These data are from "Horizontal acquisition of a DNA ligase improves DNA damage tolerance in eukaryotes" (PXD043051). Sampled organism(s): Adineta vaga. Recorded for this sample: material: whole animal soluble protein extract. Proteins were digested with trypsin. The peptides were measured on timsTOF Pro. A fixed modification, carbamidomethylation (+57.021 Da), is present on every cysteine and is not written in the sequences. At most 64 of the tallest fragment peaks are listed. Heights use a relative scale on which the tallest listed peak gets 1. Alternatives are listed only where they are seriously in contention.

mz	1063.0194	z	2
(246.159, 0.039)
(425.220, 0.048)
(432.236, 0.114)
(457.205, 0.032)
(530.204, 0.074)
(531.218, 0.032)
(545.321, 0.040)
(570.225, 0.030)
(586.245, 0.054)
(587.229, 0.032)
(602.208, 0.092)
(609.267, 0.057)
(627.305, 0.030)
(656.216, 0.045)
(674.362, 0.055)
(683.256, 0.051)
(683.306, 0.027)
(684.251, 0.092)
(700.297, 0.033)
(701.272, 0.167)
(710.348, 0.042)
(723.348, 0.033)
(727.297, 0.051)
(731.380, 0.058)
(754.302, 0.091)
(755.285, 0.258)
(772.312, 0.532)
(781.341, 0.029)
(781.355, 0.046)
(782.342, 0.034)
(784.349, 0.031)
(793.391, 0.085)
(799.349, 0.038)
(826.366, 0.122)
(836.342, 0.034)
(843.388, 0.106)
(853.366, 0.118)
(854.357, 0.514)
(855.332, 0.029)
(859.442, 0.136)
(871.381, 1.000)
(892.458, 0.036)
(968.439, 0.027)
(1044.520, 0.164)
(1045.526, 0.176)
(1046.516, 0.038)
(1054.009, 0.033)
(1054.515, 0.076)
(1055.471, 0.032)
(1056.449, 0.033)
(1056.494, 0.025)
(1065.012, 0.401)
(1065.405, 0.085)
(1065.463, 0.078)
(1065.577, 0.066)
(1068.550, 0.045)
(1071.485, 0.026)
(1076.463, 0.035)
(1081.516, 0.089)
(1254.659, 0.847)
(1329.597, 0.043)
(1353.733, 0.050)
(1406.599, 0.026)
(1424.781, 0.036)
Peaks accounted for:
* 246.16 = y(2)
* 432.24 = y(3)
* 545.32 = y(4)
* 674.36 = y(5)
* 731.38 = y(6)
* 859.44 = y(7)
* 1045.53 = y(9)
* 586.25 = b(6)
* 700.30 = b(7)
* 683.26 = b(7)-NH3
* 754.30 = b(8)-NH3
* 853.37 = b(9)-NH3
* 1054.01 = precursor-H2O^2
* 1054.52 = precursor-NH3^2
Possible identities:
  VADENGNAVPIGEQGEIWAR [90%]
Mods: none
Precursor error: +0.3 ppm
Intensity explained: 15%
Bond coverage: 9 of 19
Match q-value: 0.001
Measured neutral mass: 2124.024 Da
Stretches of unproven order: V1-G6, A8-I11, G12-E13, A19-R20